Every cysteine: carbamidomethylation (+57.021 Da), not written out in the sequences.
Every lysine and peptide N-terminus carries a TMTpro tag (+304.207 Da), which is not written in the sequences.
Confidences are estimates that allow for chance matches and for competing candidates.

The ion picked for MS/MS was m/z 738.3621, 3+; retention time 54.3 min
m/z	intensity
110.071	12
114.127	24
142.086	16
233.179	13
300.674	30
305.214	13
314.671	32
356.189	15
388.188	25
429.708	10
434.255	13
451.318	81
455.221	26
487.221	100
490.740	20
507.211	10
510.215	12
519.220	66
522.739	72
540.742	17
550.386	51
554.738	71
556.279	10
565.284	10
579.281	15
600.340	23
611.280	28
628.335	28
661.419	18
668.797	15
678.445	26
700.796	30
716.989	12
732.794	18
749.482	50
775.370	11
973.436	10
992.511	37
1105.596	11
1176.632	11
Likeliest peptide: EGHM(+15.99)M(+15.99)DALY(+79.97)AQVK
Probability correct: 99%
Molecular formula: C80[13C]14H152N19[15N]4O31PS2 | Explained intensity: 59% | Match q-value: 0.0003 | Protein: Partitioning defective 3 homolog (PARD3, Q8TEW0)
Peaks accounted for: y1 +K = 451.318; y2 +V = 550.386; y3 +Q = 678.445; y4 +A = 749.482; y5 +Y(+79.97) = 992.511; y6 +L = 1105.596; y7 +A = 1176.632; b1 +E = 434.255; b3 +GH = 628.335; b3^2 = 314.671; b4 +M(+15.99) = 775.370; b4^2 = 388.188; b6^2 +M(+15.99)D = 519.220; b7^2 +A = 554.738; b8^2 +L = 611.280; b9^2 +Y(+79.97) = 732.794; y3-NH3 = 661.419; b6-CH4SO = 973.436; b6-H2O^2 = 510.215; a3 = 600.340; imm. H = 110.071; intact tag = 305.214

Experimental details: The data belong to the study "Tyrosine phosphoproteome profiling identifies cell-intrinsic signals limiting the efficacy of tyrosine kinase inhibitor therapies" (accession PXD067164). Taxonomy: Homo sapiens. Sample details: material: cultured cancer cells; medium: RPMI-1640 with 10% FBS; extract: phosphotyrosine peptide immunoprecipitation then Fe-NTA enrichment. Digestion was done with trypsin. Fragment spectra were generated by HCD and measured on Orbitrap Exploris 480.